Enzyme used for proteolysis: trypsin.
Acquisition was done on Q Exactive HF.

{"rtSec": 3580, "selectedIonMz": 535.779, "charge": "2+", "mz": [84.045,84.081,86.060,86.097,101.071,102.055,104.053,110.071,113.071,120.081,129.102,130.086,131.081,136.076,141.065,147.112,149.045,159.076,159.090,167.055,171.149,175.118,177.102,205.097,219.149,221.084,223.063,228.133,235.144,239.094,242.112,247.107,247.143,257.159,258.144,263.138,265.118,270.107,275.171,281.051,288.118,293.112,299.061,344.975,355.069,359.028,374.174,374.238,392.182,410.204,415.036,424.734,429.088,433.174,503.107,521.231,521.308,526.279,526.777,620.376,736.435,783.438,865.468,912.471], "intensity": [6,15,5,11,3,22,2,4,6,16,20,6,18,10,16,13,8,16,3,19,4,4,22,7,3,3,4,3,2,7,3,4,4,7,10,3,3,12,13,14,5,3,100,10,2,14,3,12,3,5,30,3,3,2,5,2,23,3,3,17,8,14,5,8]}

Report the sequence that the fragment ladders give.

Precursor m/z = 535.779, charge = 2+, neutral mass = 1069.543 Da.

Here is the y series, read from the C-terminus and starting from water plus a proton (19.018):
y1 147.112: +128.094 = K
y2 275.171: +128.059 = Q
y3 374.238: +99.067 = V
y4 521.308: +147.070 = F
y5 620.376: +99.068 = V
y6 783.438: +163.062 = Y
How far from the last y ion to MH+? 287.11 = tentatively T + W, order unknown

b-ion series, N-terminus onward, starting at 1.007 (a proton):
b2 159.076: +158.069 = tentatively A + S, or G + T, order unknown
b3 288.118: +129.042 = E

Together the steps give <158.069>EYVFVQK, with each open stretch written as its mass.

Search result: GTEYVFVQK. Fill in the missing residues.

The gap of 158.069 is GT, calculated 158.069.
Calculated mass 1069.544 Da; observed 1069.543 Da.

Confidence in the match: 0.99
Annotated peaks:
y1: 147.112
y2: 275.171
y3: 374.238
y4: 521.308
y5: 620.376
y6: 783.438
b2: 159.076
b3: 288.118
y1-H2O: 129.102
y1-NH3: 130.086
y2-H2O: 257.159
y2-NH3: 258.144
b2-H2O: 141.065
b3-H2O: 270.107
b4-H2O: 433.174
a2: 131.081
precursor-H2O²⁺: 526.777
int EYV: 392.182
int YVF: 410.204
immonium E-H2O: 84.045
immonium K-NH3: 84.081
immonium Q: 101.071
immonium E: 102.055
immonium F: 120.081
immonium Y: 136.076